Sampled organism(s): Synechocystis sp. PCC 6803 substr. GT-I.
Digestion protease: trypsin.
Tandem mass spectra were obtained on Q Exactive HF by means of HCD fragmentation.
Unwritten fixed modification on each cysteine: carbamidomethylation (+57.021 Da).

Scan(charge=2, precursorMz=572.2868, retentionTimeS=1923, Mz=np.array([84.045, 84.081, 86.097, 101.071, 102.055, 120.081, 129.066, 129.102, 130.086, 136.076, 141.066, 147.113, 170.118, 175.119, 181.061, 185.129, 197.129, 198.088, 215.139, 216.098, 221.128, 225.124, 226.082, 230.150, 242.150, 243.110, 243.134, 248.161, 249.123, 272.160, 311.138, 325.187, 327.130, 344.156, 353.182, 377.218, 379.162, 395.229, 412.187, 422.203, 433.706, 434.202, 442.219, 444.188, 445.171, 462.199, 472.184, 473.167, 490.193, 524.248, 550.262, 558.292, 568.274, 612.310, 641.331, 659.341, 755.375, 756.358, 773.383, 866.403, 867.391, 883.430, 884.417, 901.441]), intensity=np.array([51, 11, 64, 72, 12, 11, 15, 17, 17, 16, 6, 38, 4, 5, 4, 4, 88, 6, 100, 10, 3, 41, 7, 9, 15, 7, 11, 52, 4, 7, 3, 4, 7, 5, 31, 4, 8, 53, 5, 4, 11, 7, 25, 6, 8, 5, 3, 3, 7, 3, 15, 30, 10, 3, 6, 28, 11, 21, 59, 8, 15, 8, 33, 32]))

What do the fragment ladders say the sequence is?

The precursor at m/z 572.2868 with charge 2+ has a neutral mass of 1142.559 Da.

y series, read from the C-terminus, beginning at water plus a proton (19.018):
y1 147.113: +128.095 = K
y2 248.161: +101.048 = T
y3 395.229: +147.068 = F
y4 558.292: +163.063 = Y
y5 659.341: +101.049 = T
y6 773.383: +114.042 = N
y7 901.441: +128.058 = Q
What is left from the last y ion to MH+: 242.13 = a gap that could be E + L/I, or K + N

So far the sequence reads [242.13]QNTYFTK, with masses in place of the unread parts.

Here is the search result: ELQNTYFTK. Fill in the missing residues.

242.13 = EL (calculated 242.127)
Its calculated mass is 1142.561 Da, and the precursor gives 1142.559.

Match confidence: firm, 99%
Peak labels: 215.139 -> a2, 101.071 -> imm Q, 86.097 -> imm L/I, 773.383 -> y6, 395.229 -> y3, 248.161 -> y2, 84.045 -> imm E-H2O, 225.124 -> b2-H2O, 147.113 -> y1, 884.417 -> y7-NH3, 901.441 -> y7, 353.182 -> b3-H2O, 558.292 -> y4, 659.341 -> y5, 442.219 -> y7-H2O 2+, 756.358 -> y6-NH3, 129.102 -> y1-H2O, 130.086 -> y1-NH3, 136.076 -> imm Y, 242.150 -> int(LQ), 102.055 -> a1, 243.134 -> b2, 84.081 -> imm K-NH3, 120.081 -> imm F, 755.375 -> y6-H2O, 568.274 -> b5-H2O, 216.098 -> int(NT), 230.150 -> y2-H2O, 883.430 -> y7-H2O, 379.162 -> int(NTY), 243.110 -> int(QN), 641.331 -> y5-H2O, 198.088 -> int(NT-H2O), 412.187 -> int(TYF), 344.156 -> int(QNT), 377.218 -> y3-H2O, 249.123 -> int(FT), 311.138 -> int(YF), 221.128 -> int(FT-CO)